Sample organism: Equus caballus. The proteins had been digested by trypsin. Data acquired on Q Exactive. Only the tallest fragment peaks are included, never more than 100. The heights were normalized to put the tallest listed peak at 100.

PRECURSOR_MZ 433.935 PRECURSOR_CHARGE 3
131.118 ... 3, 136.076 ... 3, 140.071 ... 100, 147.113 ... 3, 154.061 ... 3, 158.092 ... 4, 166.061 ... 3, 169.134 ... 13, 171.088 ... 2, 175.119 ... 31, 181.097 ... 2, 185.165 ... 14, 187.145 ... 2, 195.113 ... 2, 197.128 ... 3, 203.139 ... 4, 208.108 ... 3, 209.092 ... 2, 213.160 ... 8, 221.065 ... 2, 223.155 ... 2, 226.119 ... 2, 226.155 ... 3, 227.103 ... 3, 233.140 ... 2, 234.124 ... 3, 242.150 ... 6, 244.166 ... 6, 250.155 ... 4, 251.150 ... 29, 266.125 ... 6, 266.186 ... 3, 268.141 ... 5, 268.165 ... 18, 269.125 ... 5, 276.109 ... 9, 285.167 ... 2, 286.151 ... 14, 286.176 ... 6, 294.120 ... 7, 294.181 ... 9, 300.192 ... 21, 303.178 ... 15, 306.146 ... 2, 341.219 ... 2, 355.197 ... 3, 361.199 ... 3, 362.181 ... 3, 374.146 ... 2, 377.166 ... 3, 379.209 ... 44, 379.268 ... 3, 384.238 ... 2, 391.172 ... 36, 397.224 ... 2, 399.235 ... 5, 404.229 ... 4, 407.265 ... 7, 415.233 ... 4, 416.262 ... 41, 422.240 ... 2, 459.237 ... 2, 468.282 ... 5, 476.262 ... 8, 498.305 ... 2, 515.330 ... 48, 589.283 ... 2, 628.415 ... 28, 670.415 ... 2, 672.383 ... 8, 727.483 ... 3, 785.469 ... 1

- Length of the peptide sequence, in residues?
  Number of residues: 11.

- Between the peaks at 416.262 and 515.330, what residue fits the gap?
  Between the peaks lies a gap of 99.068, matching valine (V), for which the residue mass is 99.068.

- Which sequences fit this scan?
  LHQPPVIVLQR
Confidence: 0.99
Other contenders: -

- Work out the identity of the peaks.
  y1 (175.119); y2 (303.178); y3 (416.262); y4 (515.330); y5 (628.415); y6 (727.483); b2 (251.150); b3 (379.209); b4 (476.262); b6 (672.383); b7 (785.469); y1-NH3 (158.092); y2-H2O (285.167); y2-NH3 (286.151); y3-NH3 (399.235); y4-NH3 (498.305); b2-H2O (233.140); b3-H2O (361.199); b3-NH3 (362.181); b4-NH3 (459.237); a2 (223.155); int(PV-CO) (169.134); int(VI-CO) (185.165); int(PP) (195.113); int(PV) (197.128); int(VI) (213.160); int(QP) (226.119); int(LQ) (242.150); int(HQ) (266.125); int(PPV) (294.181); int(VLQ) (341.219); int(PPVI) (407.265); int(QPPV) (422.240)

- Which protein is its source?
  Serine protease HTRA1 (HTRA1, A0A3Q2H9Q8), residues 184 to 194.

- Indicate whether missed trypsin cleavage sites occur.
  It has none.